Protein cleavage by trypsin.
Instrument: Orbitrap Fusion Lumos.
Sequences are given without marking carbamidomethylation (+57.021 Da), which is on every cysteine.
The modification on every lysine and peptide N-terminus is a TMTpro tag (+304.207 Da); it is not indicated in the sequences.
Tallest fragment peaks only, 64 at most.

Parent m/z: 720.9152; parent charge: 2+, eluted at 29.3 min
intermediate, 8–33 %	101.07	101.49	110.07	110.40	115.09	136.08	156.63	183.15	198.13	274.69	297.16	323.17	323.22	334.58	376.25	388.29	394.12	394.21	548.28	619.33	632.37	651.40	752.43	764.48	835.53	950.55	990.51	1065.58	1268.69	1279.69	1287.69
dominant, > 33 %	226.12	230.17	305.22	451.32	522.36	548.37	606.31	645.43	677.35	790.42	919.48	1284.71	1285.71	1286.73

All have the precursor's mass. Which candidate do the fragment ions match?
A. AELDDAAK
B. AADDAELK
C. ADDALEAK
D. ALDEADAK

Choose C, ADDALEAK. Match counts for b and y ions: 6 for A, 6 for B, 13 for C and 6 for D.

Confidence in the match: confident
What each peak is: 451.32 is y1, 606.31 is b3, 919.48 is b6, 790.42 is b5, 522.36 is y2, 677.35 is b4, 305.22 is tag ion, 651.40 is y3, 990.51 is b7, 835.53 is y5, 376.25 is b1, 1065.58 is y7, 950.55 is y6, 764.48 is y4